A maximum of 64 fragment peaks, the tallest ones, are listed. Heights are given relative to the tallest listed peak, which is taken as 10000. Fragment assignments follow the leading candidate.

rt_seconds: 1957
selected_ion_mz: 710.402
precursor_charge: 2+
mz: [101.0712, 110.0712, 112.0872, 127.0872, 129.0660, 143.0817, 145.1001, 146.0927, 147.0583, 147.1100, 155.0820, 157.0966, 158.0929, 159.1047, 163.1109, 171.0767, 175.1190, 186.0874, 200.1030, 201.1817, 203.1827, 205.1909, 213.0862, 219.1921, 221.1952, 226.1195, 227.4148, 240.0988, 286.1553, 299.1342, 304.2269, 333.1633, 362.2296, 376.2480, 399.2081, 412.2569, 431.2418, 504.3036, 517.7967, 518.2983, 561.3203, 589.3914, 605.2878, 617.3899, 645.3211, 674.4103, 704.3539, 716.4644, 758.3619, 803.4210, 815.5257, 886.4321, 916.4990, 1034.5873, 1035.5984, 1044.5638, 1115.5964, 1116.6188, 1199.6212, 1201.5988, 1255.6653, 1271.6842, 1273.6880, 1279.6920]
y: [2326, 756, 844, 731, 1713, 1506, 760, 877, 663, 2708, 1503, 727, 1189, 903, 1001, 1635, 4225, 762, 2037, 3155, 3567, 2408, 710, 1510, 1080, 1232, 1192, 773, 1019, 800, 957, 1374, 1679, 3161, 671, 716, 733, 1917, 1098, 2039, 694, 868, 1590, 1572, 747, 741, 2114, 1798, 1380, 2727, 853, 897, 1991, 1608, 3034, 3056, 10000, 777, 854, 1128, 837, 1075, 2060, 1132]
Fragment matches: 175.1190 is y1 +R; 431.2418 is y3 +QQ; 605.2878 is y4 +C(pam); 704.3539 is y5 +V; 803.4210 is y6 +V; 916.4990 is y7 +L; 1044.5638 is y8 +Q; 376.2480 is b1 +(itraq8)-A; 504.3036 is b2 +Q; 617.3899 is b3 +L; 716.4644 is b4 +V; 815.5257 is b5 +V; 158.0929 is y1-NH3; 286.1553 is y2-NH3; 589.3914 is a3; 101.0712 is imm. Q; 112.0872 is imm. R-NH3
Matches:
* (itraq8)-AQLVVC(pam)QQR - 90%
Formula: C53[13C]7H106N19[15N]O17S
Monoisotopic mass: 1418.7971 Da
Precursor neutral mass: 1418.789 Da

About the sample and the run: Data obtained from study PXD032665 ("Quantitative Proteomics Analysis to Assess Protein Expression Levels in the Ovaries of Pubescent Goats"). The specimen is from Capra hircus. Sample details: strain: Anhui white goat; material: ovary; itraq mix: prepubertal and pubertal ovaries. Digestion: trypsin. Instrument used: Q Exactive HF.